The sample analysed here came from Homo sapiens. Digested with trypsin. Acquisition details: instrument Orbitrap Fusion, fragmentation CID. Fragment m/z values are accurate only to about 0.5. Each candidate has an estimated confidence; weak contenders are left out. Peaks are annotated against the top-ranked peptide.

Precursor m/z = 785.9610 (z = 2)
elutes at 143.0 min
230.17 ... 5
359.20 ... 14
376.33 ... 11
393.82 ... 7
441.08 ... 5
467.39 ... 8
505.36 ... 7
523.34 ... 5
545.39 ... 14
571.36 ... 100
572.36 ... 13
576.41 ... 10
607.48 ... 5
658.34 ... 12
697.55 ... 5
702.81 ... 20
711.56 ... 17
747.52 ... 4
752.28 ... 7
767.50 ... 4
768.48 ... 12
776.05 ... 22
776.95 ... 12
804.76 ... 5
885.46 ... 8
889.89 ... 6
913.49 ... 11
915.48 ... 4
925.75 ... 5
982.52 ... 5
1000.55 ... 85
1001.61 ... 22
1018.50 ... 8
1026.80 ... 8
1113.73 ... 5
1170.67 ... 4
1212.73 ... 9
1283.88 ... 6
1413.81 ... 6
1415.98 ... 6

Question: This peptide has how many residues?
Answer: Its length is 11 residues.

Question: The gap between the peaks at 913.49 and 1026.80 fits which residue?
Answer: The separation is 113.31, consistent with leucine or isoleucine (L/I) at residue mass 113.08.

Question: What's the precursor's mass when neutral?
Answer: 1569.907 Da, calculated as (m/z − 1.00728) × 2.

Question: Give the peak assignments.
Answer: 571.36 (y5), 1000.55 (b6), 1001.61 (b6 iso1), 545.39 (b2), 359.20 (b1), 572.36 (y5 iso1), 768.48 (b4-H2O or y7-NH3), 658.34 (b3), 913.49 (y8), 1212.73 (y10), 1026.80 (y9), 885.46 (b5), 1283.88 (b9), 982.52 (b6-H2O), 1113.73 (b7), 1170.67 (b8), 767.50 (y7-H2O)

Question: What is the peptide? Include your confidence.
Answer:
#1 [TMT6plex]-EWIQVDLGLLR	0.99

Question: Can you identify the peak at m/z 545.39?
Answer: Identity of m/z 545.39: b2 - the first 2 residues (EW), charge 1+.